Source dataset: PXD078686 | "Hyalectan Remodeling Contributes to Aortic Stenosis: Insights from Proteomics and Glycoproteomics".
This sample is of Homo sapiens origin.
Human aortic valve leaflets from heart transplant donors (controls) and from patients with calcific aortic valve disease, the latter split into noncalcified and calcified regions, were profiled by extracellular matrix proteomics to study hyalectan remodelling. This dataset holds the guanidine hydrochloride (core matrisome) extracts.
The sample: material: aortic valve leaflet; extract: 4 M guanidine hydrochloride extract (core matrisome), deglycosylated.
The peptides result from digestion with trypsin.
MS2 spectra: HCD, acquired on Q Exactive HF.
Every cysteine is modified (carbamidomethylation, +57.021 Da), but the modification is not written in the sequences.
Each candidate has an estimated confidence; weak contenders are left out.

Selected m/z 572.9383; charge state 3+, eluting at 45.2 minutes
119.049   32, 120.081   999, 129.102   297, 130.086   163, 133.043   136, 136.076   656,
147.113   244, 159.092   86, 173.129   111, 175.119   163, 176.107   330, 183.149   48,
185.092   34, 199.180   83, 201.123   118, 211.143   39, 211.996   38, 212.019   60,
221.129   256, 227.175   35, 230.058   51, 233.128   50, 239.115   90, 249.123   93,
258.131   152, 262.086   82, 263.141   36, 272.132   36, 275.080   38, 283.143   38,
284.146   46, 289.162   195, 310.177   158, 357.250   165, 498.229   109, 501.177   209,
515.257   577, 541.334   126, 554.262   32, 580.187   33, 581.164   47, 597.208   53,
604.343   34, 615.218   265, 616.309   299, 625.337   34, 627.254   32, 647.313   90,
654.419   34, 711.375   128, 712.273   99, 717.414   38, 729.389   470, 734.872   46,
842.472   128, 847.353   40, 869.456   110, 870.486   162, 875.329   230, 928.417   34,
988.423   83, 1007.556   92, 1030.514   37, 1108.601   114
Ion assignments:
175.119 y1
289.162 y2
515.257 y4
258.131 y4^2
616.309 y5
729.389 y6
842.472 y7
615.218 b5
712.273 b6
875.329 b7
988.423 b8
272.132 y2-NH3
498.229 y4-NH3
249.123 y4-H2O^2
711.375 y6-H2O
597.208 b5-H2O
199.180 int IL-CO
227.175 int IL
501.177 int PCQD
133.043 imm. C(cam)
136.076 imm. Y
Candidates:
  NPCQDPYILTPENR [99%]
Modifications: only the fixed ones; Molecular formula: C73H113N21O25S; Calculated mass: 1715.7937 Da; Share of listed intensity explained: 47%; Bond coverage: 8 of 13; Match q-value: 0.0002
Likely co-fragmented peptide: FTCTVTHTDLPSPLK/3 at m/z 572.96, with y1 147.113, y3 357.250, y5 541.334, y6 654.419, y9 1007.556, y10 1108.601